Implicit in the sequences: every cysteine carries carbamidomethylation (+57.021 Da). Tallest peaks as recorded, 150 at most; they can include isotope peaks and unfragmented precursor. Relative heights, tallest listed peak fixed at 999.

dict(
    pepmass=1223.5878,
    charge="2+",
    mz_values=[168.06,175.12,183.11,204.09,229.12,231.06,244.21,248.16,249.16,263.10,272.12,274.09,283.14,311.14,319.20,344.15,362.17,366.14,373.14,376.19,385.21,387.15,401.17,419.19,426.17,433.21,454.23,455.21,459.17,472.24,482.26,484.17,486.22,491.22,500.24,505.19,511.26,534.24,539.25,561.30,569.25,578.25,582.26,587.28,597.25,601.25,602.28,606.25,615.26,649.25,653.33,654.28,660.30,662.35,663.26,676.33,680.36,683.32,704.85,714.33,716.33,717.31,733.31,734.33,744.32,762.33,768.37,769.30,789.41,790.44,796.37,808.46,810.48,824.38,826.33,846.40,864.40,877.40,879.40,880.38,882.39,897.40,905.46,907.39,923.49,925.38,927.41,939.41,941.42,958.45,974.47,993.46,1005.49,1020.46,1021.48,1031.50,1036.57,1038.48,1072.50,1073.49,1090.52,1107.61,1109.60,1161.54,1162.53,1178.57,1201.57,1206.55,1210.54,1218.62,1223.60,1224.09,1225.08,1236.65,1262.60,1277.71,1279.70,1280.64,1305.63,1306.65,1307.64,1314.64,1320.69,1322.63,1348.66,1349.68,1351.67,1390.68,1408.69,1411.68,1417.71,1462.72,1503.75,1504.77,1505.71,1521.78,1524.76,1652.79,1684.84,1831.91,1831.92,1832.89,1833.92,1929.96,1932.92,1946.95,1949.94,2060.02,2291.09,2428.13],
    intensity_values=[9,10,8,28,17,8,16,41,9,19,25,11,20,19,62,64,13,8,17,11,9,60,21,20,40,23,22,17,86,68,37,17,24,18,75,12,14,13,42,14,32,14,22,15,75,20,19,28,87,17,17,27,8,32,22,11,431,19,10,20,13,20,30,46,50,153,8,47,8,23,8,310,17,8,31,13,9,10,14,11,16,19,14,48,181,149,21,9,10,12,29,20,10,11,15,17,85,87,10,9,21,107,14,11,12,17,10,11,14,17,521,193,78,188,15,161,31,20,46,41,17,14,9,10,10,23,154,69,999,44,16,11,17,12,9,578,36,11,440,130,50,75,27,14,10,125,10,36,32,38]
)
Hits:
#1 GVDDLDFYIGDEAIDKPTYATK 0.99
Modifications: none; Monoisotopic mass: 2445.1588 Da; Precursor error: +0.9 ppm; Intensity explained: 67%; Bond coverage: 17 of 21; Protein's organism: Danio rerio; Neutral mass: 2445.161 Da
Annotation: 229.12: int(DL), 231.06: int(DD), 248.16: y2, 249.16: y2+i, 263.10: int(DF), 272.12: b3, 283.14: int(FY-28), 311.14: int(FY), 319.20: y3, 344.15: int(DDL), 362.17: int(PTY), 373.14: int(GDEA), 376.19: int(LDF), 387.15: b4, 426.17: int(DFY), 433.21: int(PTYA), 459.17: int(DDLD), 472.24: a5, 482.26: y4, 491.22: int(DLDF), 500.24: b5, 539.25: int(LDFY), 597.25: b6-18, 615.26: b6, 662.35: y6-18, 680.36: y6, 704.85: y13^2, 734.33: a7, 744.32: b7-18, 762.33: b7, 790.44: y7-18, 808.46: y7, 897.40: a8, 905.46: y8-18, 907.39: b8-18, 923.49: y8, 925.38: b8, 1020.46: b9-18, 1036.57: y9, 1038.48: b9, 1107.61: y10, 1210.54: b11, 1236.65: y11, 1351.67: y12, 1390.68: y13-18, 1408.69: y13, 1521.78: y14, 1684.84: y15, 1831.91: y16, 1946.95: y17, 2060.02: y18

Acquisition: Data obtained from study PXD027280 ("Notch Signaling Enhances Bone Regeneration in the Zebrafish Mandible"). Sample from Danio rerio. Homogenized mandible tissue protein (200 µg) digested by FASP with LysC and trypsin, C18 desalted; nanoUPLC 180 min reversed-phase gradient on Q Exactive HF, positive ESI, Top15 data-dependent HCD. Enzyme used for proteolysis: trypsin. Acquisition was done on Q Exactive HF. The software merged each recognised isotope cluster into one peak at charge 1.